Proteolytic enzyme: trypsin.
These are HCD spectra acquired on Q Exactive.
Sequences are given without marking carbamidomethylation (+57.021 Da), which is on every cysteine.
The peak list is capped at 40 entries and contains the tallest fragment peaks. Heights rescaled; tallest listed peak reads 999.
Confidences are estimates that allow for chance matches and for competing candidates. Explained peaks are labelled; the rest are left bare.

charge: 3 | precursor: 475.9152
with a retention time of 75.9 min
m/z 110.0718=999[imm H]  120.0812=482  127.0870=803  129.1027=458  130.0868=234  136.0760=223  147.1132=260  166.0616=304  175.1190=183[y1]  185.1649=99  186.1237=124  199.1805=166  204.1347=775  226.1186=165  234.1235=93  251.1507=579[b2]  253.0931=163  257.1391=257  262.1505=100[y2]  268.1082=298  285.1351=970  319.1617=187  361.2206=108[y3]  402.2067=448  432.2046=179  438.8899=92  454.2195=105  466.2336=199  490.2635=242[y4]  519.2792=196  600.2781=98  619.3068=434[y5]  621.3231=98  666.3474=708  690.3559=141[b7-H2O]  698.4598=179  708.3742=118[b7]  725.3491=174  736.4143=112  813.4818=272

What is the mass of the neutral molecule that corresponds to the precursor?
Result 1424.724 Da; calc: (m/z − 1.00728) × 3.

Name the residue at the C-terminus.
R = arginine.

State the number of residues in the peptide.
Number of residues: 13.

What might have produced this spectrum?
LHEGLASVEEVSR
P(correct): 99%
Other candidates: none close

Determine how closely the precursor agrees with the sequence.
The m/z calculates to 475.9159, so the error is -1.5 ppm.

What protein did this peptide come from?
Desmoplakin spectrin-like domain-containing protein (LOC107050955, A0A8V0Y0I0, Gallus gallus), residues 1963 to 1975.